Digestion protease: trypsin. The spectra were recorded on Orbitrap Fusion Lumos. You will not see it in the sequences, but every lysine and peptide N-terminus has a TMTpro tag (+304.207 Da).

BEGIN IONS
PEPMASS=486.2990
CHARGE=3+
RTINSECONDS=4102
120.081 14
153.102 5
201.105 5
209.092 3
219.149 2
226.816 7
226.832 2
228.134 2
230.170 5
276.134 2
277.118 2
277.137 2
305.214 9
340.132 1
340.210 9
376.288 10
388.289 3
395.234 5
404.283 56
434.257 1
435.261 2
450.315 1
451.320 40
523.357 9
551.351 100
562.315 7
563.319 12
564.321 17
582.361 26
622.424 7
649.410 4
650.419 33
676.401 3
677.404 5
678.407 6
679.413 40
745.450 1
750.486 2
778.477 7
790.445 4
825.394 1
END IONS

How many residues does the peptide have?
The peptide has 7 residues.

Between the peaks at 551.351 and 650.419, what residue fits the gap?
The gap is 99.068, which matches valine (V), residue mass 99.068.

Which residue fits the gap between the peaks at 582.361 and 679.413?
Difference 97.052, in line with proline (P) (residue mass 97.053).

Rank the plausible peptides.
  VFVQPMK | 98%

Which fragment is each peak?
[(120.081, "F immonium"), (228.134, "int VQ"), (305.214, "cleaved tag"), (340.210, "y3 2+"), (376.288, "a1"), (404.283, "b1"), (451.320, "y1"), (523.357, "a2"), (551.351, "b2"), (582.361, "y2"), (622.424, "a3"), (650.419, "b3"), (679.413, "y3"), (750.486, "a4"), (778.477, "b4"), (790.445, "y4-NH3")]

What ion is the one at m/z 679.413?
The annotation at m/z 679.413 is y3, which stands for the last 3 residues (PMK), charge 1+.

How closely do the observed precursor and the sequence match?
The calculated value is m/z 486.2996, and the resulting error is -1.2 ppm.

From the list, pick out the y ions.
y1, y2 and y3.

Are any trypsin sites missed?
Zero missed sites.